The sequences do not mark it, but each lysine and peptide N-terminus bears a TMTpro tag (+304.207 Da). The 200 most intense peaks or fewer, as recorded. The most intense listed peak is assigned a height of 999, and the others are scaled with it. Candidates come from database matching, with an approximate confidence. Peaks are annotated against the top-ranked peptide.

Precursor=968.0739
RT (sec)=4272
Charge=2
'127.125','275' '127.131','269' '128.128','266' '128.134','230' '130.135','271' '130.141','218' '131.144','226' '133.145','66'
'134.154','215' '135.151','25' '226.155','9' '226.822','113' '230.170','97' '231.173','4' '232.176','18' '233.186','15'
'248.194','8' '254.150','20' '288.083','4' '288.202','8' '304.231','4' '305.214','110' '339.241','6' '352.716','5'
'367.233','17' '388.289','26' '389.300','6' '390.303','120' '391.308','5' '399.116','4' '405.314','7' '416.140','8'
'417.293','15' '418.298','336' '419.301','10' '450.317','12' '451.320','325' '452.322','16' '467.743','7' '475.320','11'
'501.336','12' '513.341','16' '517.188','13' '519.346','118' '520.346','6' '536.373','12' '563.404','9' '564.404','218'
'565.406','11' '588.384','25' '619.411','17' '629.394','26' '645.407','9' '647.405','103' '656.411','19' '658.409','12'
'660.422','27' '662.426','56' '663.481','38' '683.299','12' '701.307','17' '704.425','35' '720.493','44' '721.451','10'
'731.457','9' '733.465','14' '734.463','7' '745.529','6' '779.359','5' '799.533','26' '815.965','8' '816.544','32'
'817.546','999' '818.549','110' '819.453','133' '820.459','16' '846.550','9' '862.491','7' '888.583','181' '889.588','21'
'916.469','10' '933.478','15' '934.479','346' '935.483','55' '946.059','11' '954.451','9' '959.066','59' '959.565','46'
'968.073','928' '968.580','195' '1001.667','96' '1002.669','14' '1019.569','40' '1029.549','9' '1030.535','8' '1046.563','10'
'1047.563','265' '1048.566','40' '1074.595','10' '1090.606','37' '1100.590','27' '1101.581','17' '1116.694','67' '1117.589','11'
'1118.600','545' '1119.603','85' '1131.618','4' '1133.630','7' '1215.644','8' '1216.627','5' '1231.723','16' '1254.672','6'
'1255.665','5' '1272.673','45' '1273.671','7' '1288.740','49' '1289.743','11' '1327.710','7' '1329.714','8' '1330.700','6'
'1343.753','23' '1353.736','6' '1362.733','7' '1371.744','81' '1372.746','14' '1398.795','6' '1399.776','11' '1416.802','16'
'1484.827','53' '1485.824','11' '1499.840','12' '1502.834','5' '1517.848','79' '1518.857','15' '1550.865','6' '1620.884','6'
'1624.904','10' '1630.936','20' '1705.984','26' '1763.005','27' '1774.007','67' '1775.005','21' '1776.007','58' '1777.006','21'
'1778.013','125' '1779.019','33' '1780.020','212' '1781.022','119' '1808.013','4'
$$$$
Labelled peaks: reporter ion = 127.125, reporter ion = 127.131, reporter ion = 128.128, reporter ion = 128.134, reporter ion = 130.135, reporter ion = 130.141, reporter ion = 131.144, reporter ion = 133.145, reporter ion = 134.154, reporter ion = 135.151, int PGV = 254.150, int GDD = 288.083, cleaved tag = 305.214, int PGVL = 367.233, a1 = 390.303, a1 isotope = 391.308, int QGDD = 416.140, b1 = 418.298, b1 isotope = 419.301, y1 = 451.320, y1 isotope = 452.322, y7++ = 501.336, b2 = 519.346, b2 isotope = 520.346, y2 = 564.404, y2 isotope = 565.406, a3 = 619.411, b3-H2O = 629.394, b3 = 647.405, b4 = 704.425, y4 = 720.493, y5 = 817.546, y5 isotope = 818.549, b5 = 819.453, b5 isotope = 820.459, y6 = 888.583, y6 isotope = 889.588, b6-H2O = 916.469, b6 = 934.479, b6 isotope = 935.483, precursor-H2O++ = 959.066, precursor-H2O++ isotope = 959.565, precursor++ = 968.073, precursor++ isotope = 968.580, y7 = 1001.667, y7 isotope = 1002.669, a7 = 1019.569, b7-H2O = 1029.549, b7-NH3 = 1030.535, b7 = 1047.563, b7 isotope = 1048.566, a8 = 1090.606, b8-H2O = 1100.590, y8 = 1116.694, b8 = 1118.600, b8 isotope = 1119.603, b9 = 1215.644, y9 = 1231.723, b10-H2O = 1254.672, b10-H2O isotope = 1255.665, b10 = 1272.673, b10 isotope = 1273.671, y10 = 1288.740, y10 isotope = 1289.743, a11 = 1343.753, b11-H2O = 1353.736, b11 = 1371.744, b11 isotope = 1372.746, y11-H2O = 1398.795, y11-NH3 = 1399.776, y11 = 1416.802, b12 = 1484.827, b12 isotope = 1485.824, y12-H2O = 1499.840, y12 = 1517.848, y12 isotope = 1518.857
What it could be: {"ITQGDDLAPGVLK": "99%"}
Modifications: only the fixed ones; Elemental formula: C74[13C]14H149N17[15N]4O26; Theoretical neutral mass: 1934.1334 Da; Precursor error: -0.1 ppm; Cleavages seen: 12 of 12; Residues whose order the peaks leave open: none

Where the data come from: Proteolysis: trypsin. Run on Orbitrap Fusion Lumos.